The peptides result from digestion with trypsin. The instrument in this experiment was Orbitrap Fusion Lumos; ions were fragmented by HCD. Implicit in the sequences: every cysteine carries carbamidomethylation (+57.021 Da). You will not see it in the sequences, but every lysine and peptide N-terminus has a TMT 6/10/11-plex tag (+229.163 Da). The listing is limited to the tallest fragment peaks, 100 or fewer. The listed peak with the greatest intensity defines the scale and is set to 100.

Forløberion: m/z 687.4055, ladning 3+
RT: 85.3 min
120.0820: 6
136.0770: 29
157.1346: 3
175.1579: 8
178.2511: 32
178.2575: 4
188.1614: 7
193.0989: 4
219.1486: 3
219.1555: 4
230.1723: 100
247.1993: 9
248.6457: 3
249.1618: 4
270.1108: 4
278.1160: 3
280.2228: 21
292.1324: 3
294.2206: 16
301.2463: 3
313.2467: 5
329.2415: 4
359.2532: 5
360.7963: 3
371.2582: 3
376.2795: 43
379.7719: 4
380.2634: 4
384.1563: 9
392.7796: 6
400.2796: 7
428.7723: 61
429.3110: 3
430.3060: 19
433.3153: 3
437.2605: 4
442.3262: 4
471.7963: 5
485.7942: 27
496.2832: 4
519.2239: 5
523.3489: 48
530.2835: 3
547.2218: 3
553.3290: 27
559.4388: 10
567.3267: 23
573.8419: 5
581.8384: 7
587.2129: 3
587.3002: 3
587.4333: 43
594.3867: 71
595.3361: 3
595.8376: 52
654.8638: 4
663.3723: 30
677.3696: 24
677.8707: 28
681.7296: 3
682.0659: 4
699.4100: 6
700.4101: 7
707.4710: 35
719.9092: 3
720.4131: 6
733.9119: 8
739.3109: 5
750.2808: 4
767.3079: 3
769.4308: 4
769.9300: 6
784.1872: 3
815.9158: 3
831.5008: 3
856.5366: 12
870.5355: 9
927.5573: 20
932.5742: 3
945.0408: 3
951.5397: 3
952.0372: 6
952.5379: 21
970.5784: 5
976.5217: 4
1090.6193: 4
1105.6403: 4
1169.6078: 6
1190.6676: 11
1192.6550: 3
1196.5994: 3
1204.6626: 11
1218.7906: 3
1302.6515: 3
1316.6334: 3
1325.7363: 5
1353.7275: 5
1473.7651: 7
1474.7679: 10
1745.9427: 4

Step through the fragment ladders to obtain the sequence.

The precursor ion (m/z 687.4055, charge 3+) has a neutral mass of 2059.195 Da.

y series, C-terminal end first, starting from the mass of water plus a proton (19.018):
y1 376.2795: +357.2617 = K(+229.16)
y2 523.3489: +147.0694 = F
y3 594.3867: +71.0378 = A
y4 707.4710: +113.0843 = L/I
y5 870.5355: +163.0645 = Y
y6 927.5573: +57.0218 = G
y7 1090.6193: +163.0620 = Y
y8 1204.6626: +114.0433 = N
y ion 1473.7651: +269.1025 = a gap (residues unknown)
Intact peptide (MH+) less the final y ion: 586.44 = K(+229.16) with the terminal +229.16

b ladder from the N-terminus, baseline proton = 1.007:
b1 587.4333: +586.4260 = K(+229.16) with the terminal +229.16
b ion 856.5366: +269.1033 = a gap (residues unknown)
b ion 970.5784: +114.0418 = N
b ion 1190.6676: +220.0892 = a gap that fits G + Y (order open)
b ion 1353.7275: +163.0599 = Y

Putting the steps together: K[269.1033 Da]NYGYLAFK. This is not a full sequence. I and L are not distinguished.

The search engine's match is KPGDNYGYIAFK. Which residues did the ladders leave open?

269.1033 = PGD (calculated 269.101)
Calculated mass 2059.171 Da; observed 2059.195 Da.

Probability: 0.99
Marked peaks:
mz,ion
120.0820,imm F
136.0770,imm Y
230.1723,whole tag
270.1108,int PGD
278.1160,int NY
294.2206,b1++
359.2532,y1-NH3
371.2582,b3++
376.2795,y1
384.1563,int YGY
428.7723,b4++
485.7942,b5++
523.3489,y2
547.2218,int PGDNY
559.4388,a1
567.3267,b6++
587.4333,b1
594.3867,y3
595.8376,b7++
677.3696,b8++
677.8707,b8++ iso1
681.7296,prec-NH3+++
682.0659,prec-NH3+++ iso1
707.4710,y4
733.9119,b9++
769.4308,b10++
769.9300,b10++ iso1
856.5366,b4
870.5355,y5
927.5573,y6
970.5784,b5
1090.6193,y7
1190.6676,b7
1204.6626,y8
1325.7363,a8
1353.7275,b8
1473.7651,y11
1474.7679,y11 iso1